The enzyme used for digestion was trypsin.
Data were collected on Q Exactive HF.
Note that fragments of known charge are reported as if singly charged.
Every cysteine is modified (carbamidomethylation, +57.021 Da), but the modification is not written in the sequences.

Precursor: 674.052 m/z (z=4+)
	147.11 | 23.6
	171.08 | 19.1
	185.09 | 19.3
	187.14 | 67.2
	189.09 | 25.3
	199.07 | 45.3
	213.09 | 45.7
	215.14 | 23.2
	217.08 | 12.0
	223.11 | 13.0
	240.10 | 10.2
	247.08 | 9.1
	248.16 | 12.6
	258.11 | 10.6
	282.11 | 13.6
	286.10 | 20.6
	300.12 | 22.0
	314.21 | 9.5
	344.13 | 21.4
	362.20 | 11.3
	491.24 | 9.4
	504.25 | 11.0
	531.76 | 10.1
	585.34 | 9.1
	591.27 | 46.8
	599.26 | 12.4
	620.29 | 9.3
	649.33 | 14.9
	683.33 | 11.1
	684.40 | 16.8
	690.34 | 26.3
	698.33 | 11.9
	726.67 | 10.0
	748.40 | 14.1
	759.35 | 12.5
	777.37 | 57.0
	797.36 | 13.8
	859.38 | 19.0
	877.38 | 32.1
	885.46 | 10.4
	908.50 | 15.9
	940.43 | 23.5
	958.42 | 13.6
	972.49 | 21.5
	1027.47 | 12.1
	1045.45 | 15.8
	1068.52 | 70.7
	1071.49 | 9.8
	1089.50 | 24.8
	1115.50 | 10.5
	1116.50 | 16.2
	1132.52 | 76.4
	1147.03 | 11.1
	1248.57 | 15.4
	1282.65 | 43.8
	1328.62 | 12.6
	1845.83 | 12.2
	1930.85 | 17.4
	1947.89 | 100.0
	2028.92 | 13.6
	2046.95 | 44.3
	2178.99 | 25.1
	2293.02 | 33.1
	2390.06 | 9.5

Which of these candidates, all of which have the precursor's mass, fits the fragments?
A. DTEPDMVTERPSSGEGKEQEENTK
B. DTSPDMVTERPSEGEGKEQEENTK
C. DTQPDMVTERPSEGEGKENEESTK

The answer is DTSPDMVTERPSEGEGKEQEENTK, option B. For the b and y ions, the match counts are 9 for A, 17 for B and 4 for C.

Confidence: 0.99
Marked peaks:
y17 1947.89
b2-H2O 199.07
y18 2046.95
y20 2293.02
y7 877.38
a2 189.09
y19^2 1089.50
y1 147.11
internal SPD 300.12
internal PDM 344.13
b3-H2O 286.10
y7-H2O 859.38
y17-NH3 1930.85
y11 1248.57
y21^3 797.36
internal SPD-H2O 282.11
y18-H2O 2028.92
y2 248.16
b2 217.08
y3 362.20
y20^2 1147.03
y9^2 531.76
y19^3 726.67
y21 2390.06
y4 491.24
y5 620.29